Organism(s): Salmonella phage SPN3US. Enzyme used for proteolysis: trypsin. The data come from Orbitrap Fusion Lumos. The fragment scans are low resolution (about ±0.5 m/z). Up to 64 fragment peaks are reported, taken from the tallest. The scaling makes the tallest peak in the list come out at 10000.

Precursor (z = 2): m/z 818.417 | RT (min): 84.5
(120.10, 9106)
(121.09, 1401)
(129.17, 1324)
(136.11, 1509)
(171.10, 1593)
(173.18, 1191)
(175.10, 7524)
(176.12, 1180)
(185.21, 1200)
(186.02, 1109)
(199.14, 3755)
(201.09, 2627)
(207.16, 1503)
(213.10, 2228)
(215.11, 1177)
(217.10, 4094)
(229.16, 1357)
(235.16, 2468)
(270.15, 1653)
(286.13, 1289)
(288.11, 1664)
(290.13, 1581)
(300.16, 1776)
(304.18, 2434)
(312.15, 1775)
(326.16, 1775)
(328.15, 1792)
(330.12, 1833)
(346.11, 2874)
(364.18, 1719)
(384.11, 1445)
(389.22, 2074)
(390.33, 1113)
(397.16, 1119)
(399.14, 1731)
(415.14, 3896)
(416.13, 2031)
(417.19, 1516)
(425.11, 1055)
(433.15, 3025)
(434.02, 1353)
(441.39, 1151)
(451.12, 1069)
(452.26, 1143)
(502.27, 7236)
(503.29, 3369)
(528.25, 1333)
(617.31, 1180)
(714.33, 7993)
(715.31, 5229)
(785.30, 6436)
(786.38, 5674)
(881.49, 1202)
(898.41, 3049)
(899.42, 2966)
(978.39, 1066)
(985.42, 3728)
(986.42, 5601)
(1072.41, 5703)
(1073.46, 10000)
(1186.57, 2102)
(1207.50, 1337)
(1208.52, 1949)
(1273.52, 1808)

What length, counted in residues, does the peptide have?
It has 15 residues.

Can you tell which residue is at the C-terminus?
Arginine, symbol R.

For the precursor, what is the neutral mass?
Neutral mass = 2 × (m/z − 1.00728) = 1634.819 Da.

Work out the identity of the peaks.
y1 +R 175.10
y2 +D 290.13
y3 +V 389.22
y4 +L 502.27
y5 +D 617.31
y6 +P 714.33
y7 +A 785.30
y8 +L 898.41
y9 +S 985.42
y10 +S 1072.41
b2 +ES 217.10
b3 +F 364.18
b4 +S 451.12
b3-H2O 346.11
b4-H2O 433.15
imm F 120.10

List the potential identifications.
ESFSLSSLAPDLVDR
Conf.: 0.99